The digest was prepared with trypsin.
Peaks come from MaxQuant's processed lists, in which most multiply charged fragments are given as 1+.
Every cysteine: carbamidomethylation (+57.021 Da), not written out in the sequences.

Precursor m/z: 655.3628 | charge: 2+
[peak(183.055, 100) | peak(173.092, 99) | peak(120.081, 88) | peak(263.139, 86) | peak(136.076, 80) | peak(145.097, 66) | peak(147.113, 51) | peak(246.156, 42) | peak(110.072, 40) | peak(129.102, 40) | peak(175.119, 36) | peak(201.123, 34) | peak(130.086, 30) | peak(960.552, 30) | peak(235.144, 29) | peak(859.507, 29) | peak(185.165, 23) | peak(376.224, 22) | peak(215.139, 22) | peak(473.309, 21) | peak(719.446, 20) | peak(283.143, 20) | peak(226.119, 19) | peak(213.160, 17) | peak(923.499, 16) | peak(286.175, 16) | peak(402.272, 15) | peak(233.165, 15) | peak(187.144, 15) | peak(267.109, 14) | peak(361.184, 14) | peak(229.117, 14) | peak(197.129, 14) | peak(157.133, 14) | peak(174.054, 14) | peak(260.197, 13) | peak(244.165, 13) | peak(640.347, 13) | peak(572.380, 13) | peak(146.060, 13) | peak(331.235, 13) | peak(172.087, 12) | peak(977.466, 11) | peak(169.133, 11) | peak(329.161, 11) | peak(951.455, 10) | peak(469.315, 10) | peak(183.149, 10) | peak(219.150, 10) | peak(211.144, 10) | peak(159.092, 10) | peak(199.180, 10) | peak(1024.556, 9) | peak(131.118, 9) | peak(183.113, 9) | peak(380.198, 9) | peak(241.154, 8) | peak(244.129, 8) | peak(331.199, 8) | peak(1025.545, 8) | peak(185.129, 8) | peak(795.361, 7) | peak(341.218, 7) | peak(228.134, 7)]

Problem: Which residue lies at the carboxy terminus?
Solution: It is lysine (K).

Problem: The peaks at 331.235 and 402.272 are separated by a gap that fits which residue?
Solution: The gap equals 71.037 and corresponds to alanine (A), which has a residue mass of 71.037.

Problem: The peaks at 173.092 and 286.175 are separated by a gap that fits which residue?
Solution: They sit 113.083 apart, and that matches leucine or isoleucine (L/I) (residue mass 113.084).

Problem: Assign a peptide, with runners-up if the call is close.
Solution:
- TALTGM(+15.99)FVAAAIK [very strong, 99%]

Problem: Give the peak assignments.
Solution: 147.11 y1+ | 260.20 y2+ | 331.24 y3+ | 402.27 y4+ | 473.31 y5+ | 572.38 y6+ | 719.45 y7+ | 923.50 y9+ | 1024.56 y10+ | 173.09 b2+ | 286.18 b3+ | 129.10 y1-H2O+ | 130.09 y1-NH3+ | 859.51 y9-CH4SO+ | 960.55 y10-CH4SO+ | 145.10 a2+ | 120.08 Imm-F

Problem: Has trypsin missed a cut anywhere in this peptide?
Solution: No missed sites.

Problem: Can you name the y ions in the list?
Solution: y1, y2, y3, y4, y5, y6, y7, y9 and y10.

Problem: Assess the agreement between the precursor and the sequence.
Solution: The calculated m/z comes out at 655.3629, for an error of -0.1 ppm.

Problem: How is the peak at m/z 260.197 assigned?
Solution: The signal at m/z 260.197 corresponds to y2+, namely the last 2 residues (IK), charge 1+.